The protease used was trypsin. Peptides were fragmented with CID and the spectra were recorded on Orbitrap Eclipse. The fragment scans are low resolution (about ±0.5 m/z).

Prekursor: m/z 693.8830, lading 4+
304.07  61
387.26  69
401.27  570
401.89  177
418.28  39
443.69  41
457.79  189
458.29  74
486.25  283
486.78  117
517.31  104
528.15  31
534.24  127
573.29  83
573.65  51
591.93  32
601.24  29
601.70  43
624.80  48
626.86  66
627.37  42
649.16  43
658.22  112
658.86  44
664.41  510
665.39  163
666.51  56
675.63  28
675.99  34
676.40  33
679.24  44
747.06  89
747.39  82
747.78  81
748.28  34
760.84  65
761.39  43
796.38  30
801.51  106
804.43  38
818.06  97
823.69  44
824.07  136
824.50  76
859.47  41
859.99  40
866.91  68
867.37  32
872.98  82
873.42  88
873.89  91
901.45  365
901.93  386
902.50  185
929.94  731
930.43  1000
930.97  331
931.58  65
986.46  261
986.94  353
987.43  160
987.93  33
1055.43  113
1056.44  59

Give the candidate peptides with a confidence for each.
(+304.21)-IVFHLGPLAPRPDLGHVDTEER
Reliability: 99%

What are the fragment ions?
  304.07 y2
  401.27 b4++
  418.28 b1
  457.79 b5++
  486.25 b6++
  517.31 b2
  534.24 y4
  573.29 b13+++
  626.86 b9++
  658.22 y18+++
  664.41 b3
  665.39 b3 iso1
  760.84 y13++
  796.38 y14++
  801.51 b4
  824.07 b20+++
  859.47 b13++
  867.37 y7-H2O
  901.93 y16++
  930.43 y17++
  986.94 y18++
  1055.43 y9
  1056.44 y9 iso1

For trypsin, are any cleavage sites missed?
Missed sites: 0.

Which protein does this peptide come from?
Cupin (Cyclase/monooxygenase) (KY5_6670c, A0A291QJF4), residues 107 to 128.